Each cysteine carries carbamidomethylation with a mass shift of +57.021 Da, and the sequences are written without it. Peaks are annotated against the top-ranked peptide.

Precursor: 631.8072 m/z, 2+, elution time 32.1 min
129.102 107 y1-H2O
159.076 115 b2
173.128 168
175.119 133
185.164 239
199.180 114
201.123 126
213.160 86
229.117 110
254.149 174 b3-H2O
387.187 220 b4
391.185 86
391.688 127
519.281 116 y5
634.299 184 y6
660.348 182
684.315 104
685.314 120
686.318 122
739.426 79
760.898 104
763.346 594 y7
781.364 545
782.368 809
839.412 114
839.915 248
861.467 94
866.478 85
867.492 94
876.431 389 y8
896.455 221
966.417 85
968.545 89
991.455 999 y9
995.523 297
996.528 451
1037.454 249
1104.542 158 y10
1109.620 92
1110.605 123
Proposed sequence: ASIDIEDDGSIK
Est. probability: 99%
Theoretical neutral mass: 1261.6038 Da | Observed mass: 1261.600 Da | Order not fixed by the main ion series: A1-S2, D8-K12
Probable second peptide in the scan: VLSRPNAQELPSMYQR, 3+, precursor 630.33. Ions: y1 at 175.12, b2 at 213.16, y5 at 684.32, y6 at 781.36, b8 at 866.48, b9 at 995.52

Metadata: The protease used was trypsin. How were the spectra acquired? On LTQ Orbitrap Elite, using HCD.